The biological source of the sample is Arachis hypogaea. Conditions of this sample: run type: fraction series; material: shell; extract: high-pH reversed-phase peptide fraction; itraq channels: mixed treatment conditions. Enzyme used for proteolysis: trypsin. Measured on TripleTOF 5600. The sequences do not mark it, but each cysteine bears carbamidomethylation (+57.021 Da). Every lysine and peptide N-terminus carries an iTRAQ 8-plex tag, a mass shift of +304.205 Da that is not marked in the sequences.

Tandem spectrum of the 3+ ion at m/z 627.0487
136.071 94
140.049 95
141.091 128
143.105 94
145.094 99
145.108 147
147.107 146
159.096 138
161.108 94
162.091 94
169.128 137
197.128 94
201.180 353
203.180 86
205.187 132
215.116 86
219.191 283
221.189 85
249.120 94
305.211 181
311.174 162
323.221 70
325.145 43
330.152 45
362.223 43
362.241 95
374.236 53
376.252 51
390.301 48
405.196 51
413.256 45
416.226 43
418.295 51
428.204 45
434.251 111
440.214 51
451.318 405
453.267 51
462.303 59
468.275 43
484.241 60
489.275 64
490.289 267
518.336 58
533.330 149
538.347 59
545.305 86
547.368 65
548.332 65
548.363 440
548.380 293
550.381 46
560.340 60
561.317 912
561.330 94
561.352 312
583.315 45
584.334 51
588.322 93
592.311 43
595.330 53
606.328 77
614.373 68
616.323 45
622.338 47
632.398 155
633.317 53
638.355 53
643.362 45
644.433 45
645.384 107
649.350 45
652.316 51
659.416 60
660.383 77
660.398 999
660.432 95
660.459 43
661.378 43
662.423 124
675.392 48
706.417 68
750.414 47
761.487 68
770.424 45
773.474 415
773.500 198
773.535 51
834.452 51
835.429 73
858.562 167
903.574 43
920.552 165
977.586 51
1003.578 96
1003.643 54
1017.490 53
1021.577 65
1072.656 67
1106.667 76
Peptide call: GQAVIFTPVNPK, 99%
Chemical formula: C73[13C]14H143N21[15N]2O22
Calculated mass: 1878.1188 Da
Precursor error: +2.9 ppm
Intensity explained: 35%
Bond coverage: 10 of 11
Interpreted peaks:
* 660.398 = b4
* 548.363 = y2
* 773.474 = b5
* 451.318 = y1
* 490.289 = b2
* 305.211 = cleaved tag
* 920.552 = b6
* 311.174 = internal-PVN
* 533.330 = a3
* 662.423 = y3
* 645.384 = y3-NH3
* 1003.578 = b7-H2O
* 362.241 = b1
* 561.330 = b3
* 545.305 = y7-NH3++
* 1106.667 = y7
* 761.487 = y4
* 462.303 = a2
* 643.362 = b4-NH3